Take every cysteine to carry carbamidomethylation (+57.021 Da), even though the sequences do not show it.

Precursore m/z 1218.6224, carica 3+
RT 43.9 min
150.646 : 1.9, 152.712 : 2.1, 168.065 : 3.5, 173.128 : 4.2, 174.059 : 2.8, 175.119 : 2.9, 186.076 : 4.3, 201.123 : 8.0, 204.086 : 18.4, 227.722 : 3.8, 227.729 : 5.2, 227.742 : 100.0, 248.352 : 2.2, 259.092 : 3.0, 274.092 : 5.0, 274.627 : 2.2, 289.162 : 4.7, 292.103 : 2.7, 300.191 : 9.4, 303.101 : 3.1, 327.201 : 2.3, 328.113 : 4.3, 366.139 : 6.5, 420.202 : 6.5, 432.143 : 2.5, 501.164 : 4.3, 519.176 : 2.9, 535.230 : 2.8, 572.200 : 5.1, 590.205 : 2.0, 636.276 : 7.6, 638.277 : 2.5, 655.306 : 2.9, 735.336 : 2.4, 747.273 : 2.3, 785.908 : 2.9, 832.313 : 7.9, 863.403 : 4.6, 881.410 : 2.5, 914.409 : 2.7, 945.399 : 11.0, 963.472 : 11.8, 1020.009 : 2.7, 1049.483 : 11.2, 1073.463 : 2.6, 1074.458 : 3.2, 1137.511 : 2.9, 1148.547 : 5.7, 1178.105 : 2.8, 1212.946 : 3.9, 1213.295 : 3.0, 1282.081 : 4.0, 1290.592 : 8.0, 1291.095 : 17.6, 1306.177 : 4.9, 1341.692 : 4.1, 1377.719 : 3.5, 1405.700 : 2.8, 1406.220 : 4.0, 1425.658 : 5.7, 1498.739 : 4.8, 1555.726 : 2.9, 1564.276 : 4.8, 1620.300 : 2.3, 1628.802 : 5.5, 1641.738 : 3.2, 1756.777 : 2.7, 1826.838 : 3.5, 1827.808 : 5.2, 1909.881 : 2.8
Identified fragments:
175.12 → y1 +R
785.91 → y15^2
963.47 → y18^2 +PEE
1020.01 → y19^2 +L
1306.18 → y25^2
1341.69 → y26^2 +A
1498.74 → y30^2
1564.28 → y31^2 +M
201.12 → b2 +TV
300.19 → b3 +V
173.13 → a2
1212.95 → p-NH3^3
Top hit: TVVVQMGEGAAGTVTTLLPEEPAGALDLTGMRPESR
ID confidence: strong, 90%
Could also be: none in contention
Intensity explained: 15% | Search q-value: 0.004 | Precursor neutral mass: 3652.845 Da

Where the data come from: The digestion used trypsin. Fragment ions were generated by HCD.